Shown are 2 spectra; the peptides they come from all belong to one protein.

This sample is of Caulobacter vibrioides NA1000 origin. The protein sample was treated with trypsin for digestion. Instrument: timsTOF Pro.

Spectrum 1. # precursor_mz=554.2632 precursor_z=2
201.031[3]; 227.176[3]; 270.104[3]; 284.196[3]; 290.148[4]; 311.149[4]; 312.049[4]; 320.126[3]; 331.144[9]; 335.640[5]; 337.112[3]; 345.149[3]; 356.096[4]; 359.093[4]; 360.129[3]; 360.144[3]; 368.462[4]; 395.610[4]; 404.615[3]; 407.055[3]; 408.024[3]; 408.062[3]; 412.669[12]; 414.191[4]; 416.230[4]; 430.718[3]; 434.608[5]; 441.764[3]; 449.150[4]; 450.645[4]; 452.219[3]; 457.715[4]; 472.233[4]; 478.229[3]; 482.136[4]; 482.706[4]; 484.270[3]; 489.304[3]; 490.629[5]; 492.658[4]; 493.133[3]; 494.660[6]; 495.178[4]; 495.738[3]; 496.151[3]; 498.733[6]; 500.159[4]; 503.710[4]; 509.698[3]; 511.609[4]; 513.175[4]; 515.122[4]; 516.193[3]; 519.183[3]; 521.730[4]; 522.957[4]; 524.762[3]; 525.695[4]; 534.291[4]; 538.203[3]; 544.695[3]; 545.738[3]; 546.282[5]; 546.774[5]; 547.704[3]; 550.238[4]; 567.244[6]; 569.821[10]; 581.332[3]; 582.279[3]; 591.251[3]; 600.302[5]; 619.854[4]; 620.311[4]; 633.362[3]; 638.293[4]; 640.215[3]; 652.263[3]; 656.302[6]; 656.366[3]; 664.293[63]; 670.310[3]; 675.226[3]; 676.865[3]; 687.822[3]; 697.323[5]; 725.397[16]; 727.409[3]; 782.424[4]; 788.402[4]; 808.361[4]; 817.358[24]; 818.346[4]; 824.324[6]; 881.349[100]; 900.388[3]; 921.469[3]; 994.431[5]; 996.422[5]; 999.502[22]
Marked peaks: 452.219 y4; 567.244 y5; 664.293 y6; 824.324 y7; 412.669 y7^2; 881.349 y8; 994.431 y9; 227.176 b2; 284.196 b3; 656.302 b6; 600.302 y6-CH4SO; 638.293 b6-H2O; 331.144 internal IGC(cam)
Top hit: IIGC(cam)PDM(ox)ASK (99%)

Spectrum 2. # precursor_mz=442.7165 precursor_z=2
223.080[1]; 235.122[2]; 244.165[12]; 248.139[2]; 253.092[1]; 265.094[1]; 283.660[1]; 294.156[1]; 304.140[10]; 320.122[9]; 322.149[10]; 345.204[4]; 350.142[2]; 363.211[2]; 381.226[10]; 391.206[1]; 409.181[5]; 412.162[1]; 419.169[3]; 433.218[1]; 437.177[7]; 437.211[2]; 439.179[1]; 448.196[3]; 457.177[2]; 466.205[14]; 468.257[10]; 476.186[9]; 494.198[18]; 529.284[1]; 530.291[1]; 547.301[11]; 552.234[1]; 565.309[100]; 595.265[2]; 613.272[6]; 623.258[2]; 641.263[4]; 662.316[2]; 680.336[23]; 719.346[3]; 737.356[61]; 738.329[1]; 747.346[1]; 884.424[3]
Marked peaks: 244.165 y2; 381.226 y3; 468.257 y4; 565.309 y5; 680.336 y6; 737.356 y7; 320.122 b3; 641.263 b6; 738.329 b7; 363.211 y3-H2O; 547.301 y5-H2O; 662.316 y6-H2O; 719.346 y7-H2O; 623.258 b6-H2O; 613.272 a6; 884.424 prec; 304.140 internal PSH-H2O; 322.149 internal PSH; 437.177 internal DPSH
Top hit: FGDPSHPK (99%)

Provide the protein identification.
Phosphoribosylformylglycinamidine synthase subunit PurL (purL, Q9A5F0).

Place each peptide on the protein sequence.
FGDPSHPK (137-144), IIGCPDMASK (410-419).

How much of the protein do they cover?
Covered: 18 of 739 residues = 2%.